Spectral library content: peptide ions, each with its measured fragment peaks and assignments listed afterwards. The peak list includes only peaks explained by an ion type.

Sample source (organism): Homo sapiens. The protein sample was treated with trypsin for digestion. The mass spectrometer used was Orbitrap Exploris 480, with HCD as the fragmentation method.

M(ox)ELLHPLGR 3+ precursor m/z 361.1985
110.07 / 923 immonium H, 157.11 / 68 y1-H2O, 158.09 / 154 y1-NH3, 175.12 / 928 y1, 221.64 / 588 y4++
232.14 / 179 y2, 290.17 / 198 y5++, 339.86 / 61 precursor-CH4SO+++, 345.23 / 336 y3, 346.72 / 66 y6++
390.17 / 62 b3, 439.26 / 95 b4-CH4SO, 442.28 / 1000 y4, 579.33 / 150 y5
Chance of being right: 99%

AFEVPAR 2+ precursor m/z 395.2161
112.09 / 20 immonium R-NH3, 120.08 / 1000 immonium F, 158.09 / 24 y1-NH3, 169.10 / 25 PA internal, 175.12 / 286 y1
191.12 / 899 a2, 197.13 / 31 VP internal, 201.12 / 76 EV-CO internal, 219.11 / 324 b2, 229.12 / 19 EV internal
246.16 / 21 y2, 249.12 / 82 FE-CO internal, 277.12 / 116 FE internal, 325.20 / 21 y3-H2O, 326.18 / 215 y3-NH3
343.21 / 479 y3, 348.15 / 73 b3, 425.25 / 18 y4-NH3, 442.28 / 442 y4, 553.31 / 113 y5-H2O
571.32 / 915 y5, 718.39 / 57 y6
Chance of being right: 99%

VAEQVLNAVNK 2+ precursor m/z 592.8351
129.10 / 358 y1-H2O, 130.09 / 171 y1-NH3, 143.12 / 819 a2, 147.11 / 259 y1, 171.11 / 975 b2
173.09 / 169 AE-CO internal, 186.12 / 134 VN-CO internal, 200.14 / 86 QV-CO internal, 201.09 / 271 AE internal, 214.12 / 109 VN internal
228.13 / 194 QV internal, 230.11 / 97 EQ-CO internal, 240.10 / 365 EQ-H2O internal, 258.11 / 345 EQ internal, 261.16 / 582 y2
285.16 / 89 NAV internal, 299.17 / 129 LNA internal, 300.16 / 209 b3, 329.15 / 178 AEQ internal, 360.22 / 145 y3
398.24 / 254 VLNA internal, 428.21 / 267 b4, 431.26 / 235 y4, 509.27 / 111 b5-H2O, 528.28 / 91 y5-NH3
545.31 / 502 y5, 658.39 / 1000 y6, 757.46 / 661 y7, 868.49 / 207 y8-NH3, 885.52 / 300 y8
997.54 / 87 y9-NH3, 1014.56 / 251 y9, 1085.59 / 260 y10
Chance of being right: 99%

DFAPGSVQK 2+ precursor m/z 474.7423
120.08 / 122 immonium F, 129.10 / 126 y1-H2O, 130.09 / 28 y1-NH3, 141.10 / 31 AP-CO internal, 147.11 / 86 y1
155.08 / 35 PG internal, 169.10 / 26 AP internal, 226.12 / 36 APG internal, 235.11 / 1000 a2, 242.11 / 38 PGS internal
257.16 / 63 y2-H2O, 258.14 / 67 y2-NH3, 263.10 / 449 b2, 275.17 / 73 y2, 308.18 / 229 y6++
334.14 / 28 b3, 341.18 / 47 PGSV internal, 461.28 / 25 y4, 469.24 / 58 PGSVQ internal, 518.29 / 106 y5
597.33 / 51 y6-H2O, 615.34 / 555 y6, 668.37 / 22 y7-H2O, 686.38 / 173 y7
Chance of being right: 99%

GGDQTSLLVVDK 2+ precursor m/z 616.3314
115.05 / 322 b2, 129.10 / 340 y1-H2O, 130.09 / 253 y1-NH3, 147.11 / 623 y1, 173.06 / 131 GD internal
173.13 / 198 SL-CO internal, 185.17 / 194 LV-CO internal, 201.12 / 212 SL internal, 202.08 / 268 a3, 213.16 / 165 LV internal
227.18 / 122 LL internal, 230.08 / 598 b3, 244.09 / 408 DQ internal, 262.14 / 1000 y2, 314.21 / 269 SLL internal
358.14 / 202 b4, 361.21 / 887 y3, 413.28 / 108 SLLV internal, 415.26 / 203 TSLL internal, 460.28 / 647 y4
492.79 / 255 y9-H2O++, 573.36 / 506 y5, 686.44 / 390 y6, 773.48 / 971 y7, 874.52 / 820 y8
985.56 / 163 y9-NH3
Chance of being right: 99%